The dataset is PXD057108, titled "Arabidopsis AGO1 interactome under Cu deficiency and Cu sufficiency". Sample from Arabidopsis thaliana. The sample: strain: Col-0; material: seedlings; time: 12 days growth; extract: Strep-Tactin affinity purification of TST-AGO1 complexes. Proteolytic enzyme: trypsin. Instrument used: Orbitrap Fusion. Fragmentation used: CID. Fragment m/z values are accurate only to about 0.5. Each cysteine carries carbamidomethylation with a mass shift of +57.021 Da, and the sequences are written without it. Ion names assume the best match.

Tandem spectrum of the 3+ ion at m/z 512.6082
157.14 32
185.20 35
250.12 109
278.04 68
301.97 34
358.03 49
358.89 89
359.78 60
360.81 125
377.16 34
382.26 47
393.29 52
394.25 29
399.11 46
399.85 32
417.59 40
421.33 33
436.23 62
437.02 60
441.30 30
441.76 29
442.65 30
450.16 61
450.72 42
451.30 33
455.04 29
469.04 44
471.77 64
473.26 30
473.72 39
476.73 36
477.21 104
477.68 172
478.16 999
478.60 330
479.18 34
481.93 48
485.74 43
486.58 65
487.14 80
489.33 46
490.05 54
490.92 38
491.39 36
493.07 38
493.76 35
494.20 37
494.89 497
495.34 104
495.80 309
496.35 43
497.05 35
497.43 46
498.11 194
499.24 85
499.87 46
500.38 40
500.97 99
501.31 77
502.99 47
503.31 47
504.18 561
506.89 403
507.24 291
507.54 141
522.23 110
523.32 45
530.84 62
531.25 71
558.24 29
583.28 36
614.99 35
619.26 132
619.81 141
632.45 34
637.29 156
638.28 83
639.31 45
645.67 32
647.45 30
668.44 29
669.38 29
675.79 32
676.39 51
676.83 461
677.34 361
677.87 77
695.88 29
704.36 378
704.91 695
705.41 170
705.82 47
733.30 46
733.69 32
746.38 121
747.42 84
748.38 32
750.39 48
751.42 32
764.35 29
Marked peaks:
- y_3 +AFR, 393.29
- y_4 +E, 522.23
- y_5 +D, 637.29
- y_6 +I, 750.39
- y_12 2+, 704.36
- y_10 2+ or y_5-H2O, 619.26
- p-H2O 3+, 506.89
- y_4 isotope, 523.32
- y_5 isotope, 638.28
Likeliest peptide: KGLTKEEIDEAFR - 98%
Modifications: none | Elemental formula: C67H110N18O23 | Monoisotopic mass: 1534.7991 Da | Precursor mass error: +2.4 ppm | Intensity explained: 13% | Backbone bonds with an ion: 5 of 12 | Precursor neutral mass: 1534.803 Da | Residues whose order the peaks leave open: G2-E7, A11-R13